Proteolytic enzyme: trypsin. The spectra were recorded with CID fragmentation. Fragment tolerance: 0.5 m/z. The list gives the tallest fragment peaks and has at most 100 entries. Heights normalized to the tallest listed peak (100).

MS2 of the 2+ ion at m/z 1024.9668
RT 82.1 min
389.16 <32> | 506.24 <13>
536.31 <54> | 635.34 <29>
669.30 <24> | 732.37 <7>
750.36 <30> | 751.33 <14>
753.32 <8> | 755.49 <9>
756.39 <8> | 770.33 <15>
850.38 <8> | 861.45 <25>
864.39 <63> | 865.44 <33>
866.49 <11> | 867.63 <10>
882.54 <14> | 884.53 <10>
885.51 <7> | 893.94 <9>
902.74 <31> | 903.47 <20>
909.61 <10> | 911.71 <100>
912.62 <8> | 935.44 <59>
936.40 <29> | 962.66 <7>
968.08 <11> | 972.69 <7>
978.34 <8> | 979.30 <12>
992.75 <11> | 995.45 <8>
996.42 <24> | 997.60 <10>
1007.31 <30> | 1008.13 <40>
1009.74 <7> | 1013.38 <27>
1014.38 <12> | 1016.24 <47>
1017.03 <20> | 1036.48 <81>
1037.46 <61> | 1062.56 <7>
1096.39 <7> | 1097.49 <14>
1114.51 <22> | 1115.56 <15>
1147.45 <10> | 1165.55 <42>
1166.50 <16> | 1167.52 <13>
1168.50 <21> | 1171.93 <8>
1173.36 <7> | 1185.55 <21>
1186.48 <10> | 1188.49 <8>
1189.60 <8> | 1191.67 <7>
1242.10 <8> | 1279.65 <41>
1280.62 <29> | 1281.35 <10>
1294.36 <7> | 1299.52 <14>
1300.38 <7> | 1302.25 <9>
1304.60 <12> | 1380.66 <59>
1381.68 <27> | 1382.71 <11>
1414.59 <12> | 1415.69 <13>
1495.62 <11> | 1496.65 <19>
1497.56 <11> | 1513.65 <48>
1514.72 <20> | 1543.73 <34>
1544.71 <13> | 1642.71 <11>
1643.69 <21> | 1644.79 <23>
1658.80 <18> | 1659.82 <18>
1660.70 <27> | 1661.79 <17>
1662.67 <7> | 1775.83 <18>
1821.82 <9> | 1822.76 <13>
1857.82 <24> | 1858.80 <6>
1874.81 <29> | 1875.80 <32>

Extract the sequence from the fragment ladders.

A precursor at m/z 1024.9668 with charge 2+ means a neutral mass of 2047.919 Da.

y series, read from the C-terminus, starting from water plus a proton (19.018):
y ion 389.16: +370.14 = a gap, not read here
y ion 536.31: +147.15 = F
y ion 635.34: +99.03 = V
y ion 750.36: +115.02 = D
y ion 864.39: +114.03 = N
y ion 935.44: +71.05 = A
y ion 1036.48: +101.04 = T
y ion 1165.55: +129.07 = E
y ion 1279.65: +114.10 = N
y ion 1380.66: +101.01 = T
y ion 1543.73: +163.07 = Y
y ion 1658.80: +115.07 = D
y ion 1821.82: +163.02 = Y
Last y -> MH+ (whole peptide): 227.11 = tentatively A + R, or K/Q + V, or L/I + N, order unknown

b series | from N-terminus | start H+ (1.007):
b ion 506.24: +505.23 = a gap, not read here
b ion 669.30: +163.06 = Y
b ion 770.33: +101.03 = T
b ion 1013.38: +243.05 = tentatively D + K/Q, or E + N, or G + W, or R + S, order unknown
b ion 1114.51: +101.13 = T
b ion 1185.55: +71.04 = A
b ion 1299.52: +113.97 = N
b ion 1414.59: +115.07 = D
b ion 1513.65: +99.06 = V
b ion 1660.70: +147.05 = F
b ion 1775.83: +115.13 = D
b ion 1874.81: +98.98 = V
Mass difference, last b ion to MH+ minus H2O: 156.11 = R

Result: {227.11}YDYTNETANDVFDVR, incomplete where a mass is shown.

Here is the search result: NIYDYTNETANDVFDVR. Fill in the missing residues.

Gap 227.11 -> NI (227.127)
The whole peptide comes to 2047.912 Da, against 2047.919 measured.

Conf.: 0.99
Identified fragments:
- y3, 389.16
- b4, 506.24
- y4, 536.31
- y5, 635.34
- b5, 669.30
- y6-H2O, 732.37
- y6, 750.36
- y6 isotope, 751.33
- b6-NH3, 753.32
- b6, 770.33
- y7, 864.39
- y7 isotope, 865.44
- y15++, 911.71
- y8, 935.44
- y8 isotope, 936.40
- y16++, 968.08
- b8-H2O, 995.45
- b8-NH3, 996.42
- b8-NH3 isotope, 997.60
- b8, 1013.38
- b8 isotope, 1014.38
- p-H2O++, 1016.24
- y9, 1036.48
- y9 isotope, 1037.46
- b9-H2O, 1096.39
- b9-NH3, 1097.49
- b9, 1114.51
- b9 isotope, 1115.56
- y10, 1165.55
- y10 isotope, 1166.50
- b10-NH3, 1168.50
- b10, 1185.55
- b10 isotope, 1186.48
- y11, 1279.65
- y11 isotope, 1280.62
- b11, 1299.52
- b11 isotope, 1300.38
- y12, 1380.66
- y12 isotope, 1381.68
- b12, 1414.59
- b12 isotope, 1415.69
- b13-H2O, 1495.62
- b13-NH3, 1496.65
- b13-NH3 isotope, 1497.56
- b13, 1513.65
- b13 isotope, 1514.72
- y13, 1543.73
- y13 isotope, 1544.71
- b14-H2O, 1642.71
- b14-NH3, 1643.69
- b14-NH3 isotope, 1644.79
- y14, 1658.80
- y14 isotope, 1659.82
- b14, 1660.70
- b14 isotope, 1661.79
- b15, 1775.83
- y15, 1821.82
- b16-NH3, 1857.82
- b16-NH3 isotope, 1858.80
- b16, 1874.81
- b16 isotope, 1875.80